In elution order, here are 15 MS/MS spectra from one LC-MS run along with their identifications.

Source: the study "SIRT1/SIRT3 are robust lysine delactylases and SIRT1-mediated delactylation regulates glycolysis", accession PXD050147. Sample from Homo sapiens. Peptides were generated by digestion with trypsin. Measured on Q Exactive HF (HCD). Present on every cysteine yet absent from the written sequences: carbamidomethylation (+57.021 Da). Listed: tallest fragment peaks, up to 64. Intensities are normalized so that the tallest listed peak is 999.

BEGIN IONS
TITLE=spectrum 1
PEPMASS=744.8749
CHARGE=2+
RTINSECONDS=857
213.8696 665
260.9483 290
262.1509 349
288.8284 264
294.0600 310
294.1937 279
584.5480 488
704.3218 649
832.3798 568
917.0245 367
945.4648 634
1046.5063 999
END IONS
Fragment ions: y2 +SR = 262.1509, y6 = 704.3218, y7 +Q = 832.3798, y8 +L = 945.4648, y9 +T = 1046.5063
Sequences that fit:
1. GAGSK(ac)TLQQNAESR [probable, 85%]
Explained intensity: 55%; Source protein: BAG family molecular chaperone regulator 2 (BAG2, O95816); Location: 196-209; Measured neutral mass: 1487.735 Da

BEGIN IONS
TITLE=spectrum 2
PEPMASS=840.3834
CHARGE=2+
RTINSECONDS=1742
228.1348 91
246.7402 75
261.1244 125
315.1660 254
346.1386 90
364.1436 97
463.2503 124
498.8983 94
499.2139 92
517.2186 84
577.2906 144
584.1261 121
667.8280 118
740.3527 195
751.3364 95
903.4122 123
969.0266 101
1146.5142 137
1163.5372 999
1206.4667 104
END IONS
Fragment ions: y4 = 463.2503, y5 +N = 577.2906, y6 +Y = 740.3527, y7 +Y = 903.4122, y9 +PY = 1163.5372, b5 = 517.2186, y9-NH3 = 1146.5142, b5-H2O = 499.2139, internal-GK(ac) = 228.1348, internal-SGK(ac) = 315.1660
Sequences that fit:
1. SDSGK(ac)PYYYNSQTK [probable, 90%]
Explained intensity: 69%; Source protein: Pre-mRNA-processing factor 40 homolog A (PRPF40A, O75400); Location: 192-205; Measured neutral mass: 1678.752 Da

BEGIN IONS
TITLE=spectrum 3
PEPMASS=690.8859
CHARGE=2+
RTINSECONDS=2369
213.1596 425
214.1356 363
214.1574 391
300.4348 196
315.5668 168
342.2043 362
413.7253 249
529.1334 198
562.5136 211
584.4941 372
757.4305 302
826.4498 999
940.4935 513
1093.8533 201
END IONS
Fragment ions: y7 = 826.4498, y7++ = 413.7253, y8 +N = 940.4935, b2 +VL = 213.1596, b3 +E = 342.2043
Sequences that fit:
1. VLEVNPQNK(ac)AAR [probable, 90%]
Explained intensity: 51%; Source protein: Peptidyl-prolyl cis-trans isomerase FKBP5 (FKBP5, Q13451); Location: 377-388; Measured neutral mass: 1379.757 Da

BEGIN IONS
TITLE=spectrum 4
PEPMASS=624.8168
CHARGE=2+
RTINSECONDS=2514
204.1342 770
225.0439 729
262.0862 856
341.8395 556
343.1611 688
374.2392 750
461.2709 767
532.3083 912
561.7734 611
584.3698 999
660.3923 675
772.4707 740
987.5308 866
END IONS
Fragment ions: y2 +GK = 204.1342, y3 +K(ac) = 374.2392, y4 +S = 461.2709, y5 +A = 532.3083, b2 +TC = 262.0862, internal-LDN = 343.1611
Sequences that fit:
1. TCLDNLASK(ac)GK [confident, 98%]
Explained intensity: 48%; Source protein: Ras GTPase-activating-like protein IQGAP1 (IQGAP1, P46940); Location: 1533-1543; Measured neutral mass: 1247.619 Da

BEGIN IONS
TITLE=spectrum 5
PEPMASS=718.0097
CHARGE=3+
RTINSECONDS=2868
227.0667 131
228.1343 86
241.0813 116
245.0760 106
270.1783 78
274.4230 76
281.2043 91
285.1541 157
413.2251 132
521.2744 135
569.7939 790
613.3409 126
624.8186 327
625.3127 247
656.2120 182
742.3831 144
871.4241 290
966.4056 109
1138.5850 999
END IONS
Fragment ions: y3 +HTR = 413.2251, y5 +SI = 613.3409, y6 +E = 742.3831, y7 +E = 871.4241, y8++ +K(ac) = 521.2744, y9 +P = 1138.5850, y9++ = 569.7939, b2 +ED = 245.0760, y10-H2O++ = 624.8186, y10-NH3++ = 625.3127, b2-H2O = 227.0667, b6-H2O = 656.2120, internal-VQ = 228.1343, internal-GLV = 270.1783, internal-NGL = 285.1541
Sequences that fit:
1. EDEENGLVQPK(ac)EESIHTR [probable, 90%]
Explained intensity: 91%; Source protein: Protein Jade-3 (JADE3, Q92613); Location: 451-468; Measured neutral mass: 2151.007 Da

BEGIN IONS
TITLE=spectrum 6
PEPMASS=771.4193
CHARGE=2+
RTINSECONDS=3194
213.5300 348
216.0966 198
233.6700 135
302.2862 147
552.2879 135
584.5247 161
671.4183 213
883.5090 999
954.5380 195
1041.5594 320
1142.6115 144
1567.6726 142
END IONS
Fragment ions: y5 = 671.4183, y7 +PD = 883.5090, y8 +A = 954.5380, y9 +S = 1041.5594, y10 +T = 1142.6115, internal-TN = 216.0966
Sequences that fit:
1. LATNTSAPDLK(ac)NVR [probable, 90%]
Explained intensity: 66%; Source protein: Microtubule-associated protein 4 (MAP4, P27816); Location: 923-936; Measured neutral mass: 1540.824 Da

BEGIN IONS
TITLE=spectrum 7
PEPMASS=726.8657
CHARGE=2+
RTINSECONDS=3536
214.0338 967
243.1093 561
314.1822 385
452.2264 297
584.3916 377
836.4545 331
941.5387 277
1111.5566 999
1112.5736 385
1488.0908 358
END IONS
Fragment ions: y4 = 452.2264, y7 +TK(ac)I = 836.4545, y10 +GSM = 1111.5566, b4 = 243.1093
Sequences that fit:
1. GGAGVGSMTK(ac)IYGGR [probable, 90%]
Explained intensity: 44%; Source protein: Small ribosomal subunit protein eS19 (RPS19, P39019); Location: 68-82; Measured neutral mass: 1451.717 Da

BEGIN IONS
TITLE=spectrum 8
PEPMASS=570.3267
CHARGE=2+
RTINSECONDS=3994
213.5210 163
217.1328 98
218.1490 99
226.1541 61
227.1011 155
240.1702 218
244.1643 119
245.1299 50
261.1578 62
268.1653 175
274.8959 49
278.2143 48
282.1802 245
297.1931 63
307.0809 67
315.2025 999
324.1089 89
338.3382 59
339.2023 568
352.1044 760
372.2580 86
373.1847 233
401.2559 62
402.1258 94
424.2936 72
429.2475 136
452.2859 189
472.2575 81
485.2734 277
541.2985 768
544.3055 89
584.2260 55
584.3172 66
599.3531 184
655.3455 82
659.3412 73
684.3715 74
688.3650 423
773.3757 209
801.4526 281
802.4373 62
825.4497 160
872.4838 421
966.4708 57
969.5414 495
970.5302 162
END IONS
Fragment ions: y2 +AK = 218.1490, y3 +P = 315.2025, y5 +PE = 541.2985, y6 +F = 688.3650, y7 +L = 801.4526, y8 +A = 872.4838, y9 +P = 969.5414, y9++ = 485.2734, b2 +K(ac)P = 268.1653, b3 +A = 339.2023, b4 +L = 452.2859, b5 +F = 599.3531, b7 +PE = 825.4497, y3-H2O = 297.1931, a2 = 240.1702, a4 = 424.2936, internal-FP-CO = 217.1328, internal-PE = 227.1011, internal-FP = 245.1299, internal-LF = 261.1578, internal-PAL = 282.1802, internal-PALF = 429.2475, internal-PALFPE = 655.3455
Sequences that fit:
1. K(ac)PALFPEPAK [confident, 98%]
Explained intensity: 69%; Source protein: Chromosome alignment-maintaining phosphoprotein 1 (CHAMP1, Q96JM3); Location: 527-536; Measured neutral mass: 1138.639 Da

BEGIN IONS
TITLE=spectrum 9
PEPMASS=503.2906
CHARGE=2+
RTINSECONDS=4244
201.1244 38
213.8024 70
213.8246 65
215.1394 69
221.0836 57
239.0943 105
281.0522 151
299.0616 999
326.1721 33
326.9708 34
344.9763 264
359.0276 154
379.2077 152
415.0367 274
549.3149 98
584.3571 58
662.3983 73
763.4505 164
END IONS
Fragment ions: y3 +GFR = 379.2077, y4 +K(ac) = 549.3149, y5 +L = 662.3983, y6 +T = 763.4505, b3-H2O = 326.1721, a2 = 215.1394
Sequences that fit:
1. EITLK(ac)GFR [confident, 99%]
Explained intensity: 21%; Measured neutral mass: 1004.567 Da

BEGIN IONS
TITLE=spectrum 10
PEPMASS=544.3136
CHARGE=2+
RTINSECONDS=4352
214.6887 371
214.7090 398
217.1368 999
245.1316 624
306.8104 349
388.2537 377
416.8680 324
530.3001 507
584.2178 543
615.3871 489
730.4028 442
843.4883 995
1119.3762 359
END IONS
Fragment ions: y3 +K(ac)AK = 388.2537, y5 +LN = 615.3871, y6 +D = 730.4028, y7 +L = 843.4883, b2 +LM = 245.1316, a2 = 217.1368
Sequences that fit:
1. LMLDLNK(ac)AK [probable, 85%]
2. LMLDLNKAK(ac) [unlikely, 15%]
Positional isomers that this scan does not fully resolve.
Explained intensity: 58%; Source protein: Trifunctional enzyme subunit beta, mitochondrial (HADHB, P55084); Location: 182-190; Measured neutral mass: 1086.613 Da

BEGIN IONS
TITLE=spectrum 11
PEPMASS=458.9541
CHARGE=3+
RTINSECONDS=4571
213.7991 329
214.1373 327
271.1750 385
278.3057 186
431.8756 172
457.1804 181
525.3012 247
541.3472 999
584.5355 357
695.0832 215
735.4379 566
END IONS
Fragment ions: y4 = 541.3472, y4++ = 271.1750, b5 = 525.3012, b7 +PL = 735.4379, y3-NH3++ = 214.1373
Sequences that fit:
1. KGPELPLVPVK(ac)R [probable, 90%]
Explained intensity: 64%; Source protein: U5 small nuclear ribonucleoprotein 40 kDa protein (SNRNP40, Q96DI7); Location: 8-19; Measured neutral mass: 1373.840 Da

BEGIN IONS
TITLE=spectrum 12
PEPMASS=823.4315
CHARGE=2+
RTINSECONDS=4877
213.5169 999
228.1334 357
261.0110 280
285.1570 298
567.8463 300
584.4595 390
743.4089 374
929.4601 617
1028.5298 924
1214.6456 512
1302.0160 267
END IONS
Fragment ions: y6 = 743.4089, y8 +AD = 929.4601, y9 +V = 1028.5298, y11 +SV = 1214.6456, b2 +GK(ac) = 228.1334, b3 +G = 285.1570
Sequences that fit:
1. GK(ac)GFSVVADTPELQR [probable, 90%]
Explained intensity: 58%; Source protein: LIM and SH3 domain protein 1 (LASP1, Q14847); Location: 95-109; Measured neutral mass: 1644.848 Da

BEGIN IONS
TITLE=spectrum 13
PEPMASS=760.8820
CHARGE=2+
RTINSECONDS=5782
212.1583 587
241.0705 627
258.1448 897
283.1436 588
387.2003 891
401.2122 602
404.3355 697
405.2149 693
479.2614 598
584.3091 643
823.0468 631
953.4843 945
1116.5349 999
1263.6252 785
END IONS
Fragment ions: y8 = 953.4843, y9 +Y = 1116.5349, y10 +F = 1263.6252, b2 +K(ac)S = 258.1448, b3 +F = 405.2149, b3-H2O = 387.2003
Sequences that fit:
1. K(ac)SFYGSTLFLCR [probable, 90%]
Explained intensity: 51%; Source protein: Fatty acid synthase (FASN, P49327); Location: 1393-1404; Measured neutral mass: 1519.749 Da

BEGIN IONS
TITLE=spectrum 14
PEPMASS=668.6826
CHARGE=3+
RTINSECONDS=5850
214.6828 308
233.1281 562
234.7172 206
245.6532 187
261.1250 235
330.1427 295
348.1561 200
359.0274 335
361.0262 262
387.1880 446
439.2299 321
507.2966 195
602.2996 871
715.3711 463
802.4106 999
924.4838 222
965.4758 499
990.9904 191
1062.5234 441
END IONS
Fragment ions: y3 +TYR = 439.2299, y4 +Y = 602.2996, y5 +I = 715.3711, y6 +S = 802.4106, y7 +Y = 965.4758, y8 +P = 1062.5234, internal-PY-CO = 233.1281, internal-PY = 261.1250, internal-PYS-H2O = 330.1427, internal-PYS = 348.1561, internal-TK(ac)D = 387.1880
Sequences that fit:
1. LITK(ac)DLSEPYSIYTYR [probable, 85%]
Explained intensity: 74%; Source protein: N-alpha-acetyltransferase 30 (NAA30, Q147X3); Location: 230-245; Measured neutral mass: 2003.026 Da

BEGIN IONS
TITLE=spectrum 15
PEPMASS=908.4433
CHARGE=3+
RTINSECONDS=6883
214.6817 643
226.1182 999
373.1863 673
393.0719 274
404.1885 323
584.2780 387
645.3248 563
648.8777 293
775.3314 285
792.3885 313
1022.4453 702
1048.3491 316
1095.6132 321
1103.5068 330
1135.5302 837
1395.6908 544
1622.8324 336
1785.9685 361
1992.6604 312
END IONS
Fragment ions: y3 +NDR = 404.1885, y5 +IQ = 645.3248, y6 +F = 792.3885, y8 +DD = 1022.4453, y9 +L = 1135.5302, y11 +FI = 1395.6908, b8 = 775.3314, b11 +TQV = 1103.5068, internal-PQ = 226.1182, internal-PQF = 373.1863
Sequences that fit:
1. GATGCGK(ac)TTQVPQFILDDFIQNDR [probable, 85%]
2. (ac)-GATGCGKTTQVPQFILDDFIQNDR [unlikely, 5%]
Positional isomers that this scan does not fully resolve.
Explained intensity: 63%; Source protein: ATP-dependent RNA helicase A (DHX9, Q08211); Location: 411-434; Measured neutral mass: 2722.308 Da